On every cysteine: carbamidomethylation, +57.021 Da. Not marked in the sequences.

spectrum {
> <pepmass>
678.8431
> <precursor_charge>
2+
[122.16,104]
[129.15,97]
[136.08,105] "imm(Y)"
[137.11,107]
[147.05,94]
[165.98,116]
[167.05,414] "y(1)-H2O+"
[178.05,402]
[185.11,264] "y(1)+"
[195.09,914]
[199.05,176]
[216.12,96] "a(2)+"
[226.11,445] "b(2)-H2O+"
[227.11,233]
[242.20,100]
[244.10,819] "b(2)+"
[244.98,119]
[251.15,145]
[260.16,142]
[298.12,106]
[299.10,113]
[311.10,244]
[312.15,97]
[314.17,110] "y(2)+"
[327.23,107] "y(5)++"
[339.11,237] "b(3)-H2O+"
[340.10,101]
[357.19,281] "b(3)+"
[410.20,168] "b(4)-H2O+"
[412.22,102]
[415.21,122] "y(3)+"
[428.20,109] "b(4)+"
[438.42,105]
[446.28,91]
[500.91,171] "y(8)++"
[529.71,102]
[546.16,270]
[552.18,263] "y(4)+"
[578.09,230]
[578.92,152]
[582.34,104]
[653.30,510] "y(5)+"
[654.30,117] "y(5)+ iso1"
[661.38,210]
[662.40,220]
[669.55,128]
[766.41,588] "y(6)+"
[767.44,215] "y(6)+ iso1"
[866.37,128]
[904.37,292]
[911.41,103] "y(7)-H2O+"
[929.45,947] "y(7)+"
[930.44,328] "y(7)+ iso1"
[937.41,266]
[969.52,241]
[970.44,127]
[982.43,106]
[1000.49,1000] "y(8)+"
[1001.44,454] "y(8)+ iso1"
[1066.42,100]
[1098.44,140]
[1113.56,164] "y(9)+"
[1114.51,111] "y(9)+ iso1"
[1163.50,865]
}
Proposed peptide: ENIAYLTHTER(+10.01)
Est. probability: 99%
Formula: C52[13C]6H91N13[15N]4O20
Explained intensity: 53%
Observed mass: 1355.672 Da
Residues the ladder does not order: E1-N2

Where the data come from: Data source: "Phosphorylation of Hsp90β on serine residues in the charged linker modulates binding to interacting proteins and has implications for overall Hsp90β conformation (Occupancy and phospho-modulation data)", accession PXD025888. organism=Homo sapiens. The data come from Orbitrap Fusion. MS2 resolution: low (0.5 m/z tolerance).